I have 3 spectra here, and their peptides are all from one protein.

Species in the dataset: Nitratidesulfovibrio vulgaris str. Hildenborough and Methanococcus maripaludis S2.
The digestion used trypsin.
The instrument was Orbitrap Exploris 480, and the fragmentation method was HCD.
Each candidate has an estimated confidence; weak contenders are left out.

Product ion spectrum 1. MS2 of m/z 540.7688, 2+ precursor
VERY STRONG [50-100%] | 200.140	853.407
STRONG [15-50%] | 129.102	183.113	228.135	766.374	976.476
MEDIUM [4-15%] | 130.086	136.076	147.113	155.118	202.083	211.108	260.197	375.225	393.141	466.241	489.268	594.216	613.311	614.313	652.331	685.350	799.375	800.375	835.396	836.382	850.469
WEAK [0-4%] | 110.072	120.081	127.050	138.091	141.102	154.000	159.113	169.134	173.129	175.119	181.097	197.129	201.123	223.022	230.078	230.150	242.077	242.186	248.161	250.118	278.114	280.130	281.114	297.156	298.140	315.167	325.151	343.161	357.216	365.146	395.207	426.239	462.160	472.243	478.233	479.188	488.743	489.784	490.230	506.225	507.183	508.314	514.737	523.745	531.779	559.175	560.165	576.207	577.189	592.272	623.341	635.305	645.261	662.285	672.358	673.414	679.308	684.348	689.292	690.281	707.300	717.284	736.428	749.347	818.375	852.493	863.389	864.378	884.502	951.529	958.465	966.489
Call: NLSNYNDLK
Est. probability: 99%
Ion assignments: y1 +K (147.113), y2 +L (260.197), y3 +D (375.225), y4 +N (489.268), y5 +Y (652.331), y6 +N (766.374), y7 +S (853.407), y8 +L (966.489), b2 +NL (228.135), b3 +S (315.167), b5 +NY (592.272), y1-H2O (129.102), y1-NH3 (130.086), y2-H2O (242.186), y3-H2O (357.216), y4-NH3 (472.243), y5-NH3 (635.305), y6-NH3 (749.347), y7-H2O (835.396), y7-NH3 (836.382), b2-NH3 (211.108), b3-H2O (297.156), b3-NH3 (298.140), b6-NH3 (689.292), a2 (200.140), internal-LS-CO (173.129), internal-LS-H2O (183.113), internal-LS (201.123), internal-SN (202.083), internal-ND (230.078), internal-NY-CO (250.118), internal-NY (278.114), internal-NDL (343.161), internal-SNY (365.146), internal-YND (393.141), internal-LSNY (478.233), internal-SNYN (479.188), internal-YNDL (506.225), internal-NYND (507.183), imm Y (136.076)
Likely interfering peptide: TKNIDFITK, charge 2, m/z 540.31; its peaks: b2 (230.150), y2 (248.161), y4 (508.314), y5 (623.341), y6 (736.428), y7 (850.469)

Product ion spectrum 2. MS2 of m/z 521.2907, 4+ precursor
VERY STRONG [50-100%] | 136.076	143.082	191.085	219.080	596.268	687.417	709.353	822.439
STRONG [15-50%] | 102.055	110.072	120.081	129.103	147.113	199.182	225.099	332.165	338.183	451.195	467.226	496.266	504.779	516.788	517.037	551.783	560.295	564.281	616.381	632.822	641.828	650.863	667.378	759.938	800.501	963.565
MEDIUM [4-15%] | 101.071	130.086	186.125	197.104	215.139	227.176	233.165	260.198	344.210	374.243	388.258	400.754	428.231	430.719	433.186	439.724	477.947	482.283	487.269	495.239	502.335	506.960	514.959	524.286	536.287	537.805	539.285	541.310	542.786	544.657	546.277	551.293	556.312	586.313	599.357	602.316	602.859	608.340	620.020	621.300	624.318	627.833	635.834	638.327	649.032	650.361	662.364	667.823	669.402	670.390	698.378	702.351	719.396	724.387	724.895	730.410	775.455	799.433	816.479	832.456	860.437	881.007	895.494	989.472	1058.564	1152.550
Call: HSPEIGKELQYLANKNLK
Est. probability: 99%
Ion assignments: y1 +K (147.113), y2 +L (260.198), y3 +N (374.243), y4 +K (502.335), y5 +N (616.381), y6 +A (687.417), y6^2 (344.210), y7 +L (800.501), y7^2 (400.754), y8 +Y (963.565), y8^2 (482.283), y10^2 +LQ (602.859), y11^2 +E (667.378), y13^2 +GK (759.938), y13^3 (506.960), y14^2 +I (816.479), y14^3 (544.657), y15^2 +E (881.007), y16^3 +P (620.020), y17^3 +S (649.032), b2 +HS (225.099), b4 +PE (451.195), b5 +I (564.281), b6 +G (621.300), b8^2 +KE (439.724), b9^2 +L (496.266), b10^2 +Q (560.295), b11^2 +Y (641.828), y1-H2O (129.103), y1-NH3 (130.086), y5-NH3 (599.357), y6-NH3 (670.390), y9-NH3^2 (537.805), b4-H2O (433.186), b8-H2O (860.437), b8-H2O^2 (430.719), b10-H2O^2 (551.293), b10-NH3^2 (551.783), b11-H2O^2 (632.822), a2 (197.104), a5 (536.287), p-H2O^4 (516.788), p-NH3^4 (517.037), internal-GK (186.125), imm Q (101.071), imm E (102.055), imm H (110.072), imm Y (136.076)
Likely interfering peptide: SMLLEEYR, charge 2, m/z 520.76; its peaks: b2 (219.080), b3 (332.165), y2 (338.183), y3 (467.226), y4 (596.268), y5 (709.353), y6 (822.439)

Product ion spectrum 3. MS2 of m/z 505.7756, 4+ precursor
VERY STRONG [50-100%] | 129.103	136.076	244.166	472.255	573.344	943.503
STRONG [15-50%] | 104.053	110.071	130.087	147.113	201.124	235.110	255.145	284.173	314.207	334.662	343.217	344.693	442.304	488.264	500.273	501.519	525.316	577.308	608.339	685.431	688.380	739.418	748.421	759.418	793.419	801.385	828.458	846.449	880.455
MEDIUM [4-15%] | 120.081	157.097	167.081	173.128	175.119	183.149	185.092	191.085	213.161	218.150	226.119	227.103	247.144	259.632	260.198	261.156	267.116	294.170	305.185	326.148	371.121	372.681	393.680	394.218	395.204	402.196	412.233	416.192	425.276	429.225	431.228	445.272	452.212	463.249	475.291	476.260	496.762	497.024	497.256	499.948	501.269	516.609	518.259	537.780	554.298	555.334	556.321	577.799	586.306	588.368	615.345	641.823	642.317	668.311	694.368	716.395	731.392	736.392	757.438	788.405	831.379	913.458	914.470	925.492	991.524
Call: HRHSPEIGKELQYLANK
Est. probability: 99%
Ion assignments: y1 +K (147.113), y2 +N (261.156), y4 +LA (445.272), y5 +Y (608.339), y6 +Q (736.392), b2 +HR (294.170), b3 +H (431.228), b4 +S (518.259), b4^2 (259.632), b6^2 +PE (372.681), b7^2 +I (429.225), b8 +G (914.470), b10^2 +KE (586.306), b13^2 +LQY (788.405), b15^2 +LA (880.455), y1-H2O (129.103), y1-NH3 (130.087), b10-NH3^2 (577.799), p-H2O^4 (501.269), p-NH3^4 (501.519), imm H (110.071), imm Y (136.076)
Likely interfering peptide: KTVLMPSAYIQHK, charge 3, m/z 505.95; its peaks: y2 (284.173), y3 (412.233), b4 (442.304), y4 (525.316), b5 (573.344), y5 (688.380), y6 (759.418), y7 (846.449), y8 (943.503), b9 (991.524)

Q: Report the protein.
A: N-acetyl-gamma-glutamyl-phosphate reductase (argC, Q6M102, Methanococcus maripaludis).

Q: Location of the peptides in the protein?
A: NLSNYNDLK (51-59), HRHSPEIGKELQYLANK (207-223), HSPEIGKELQYLANKNLK (209-226).

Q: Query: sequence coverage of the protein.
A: 29 of 343 residues covered (8%).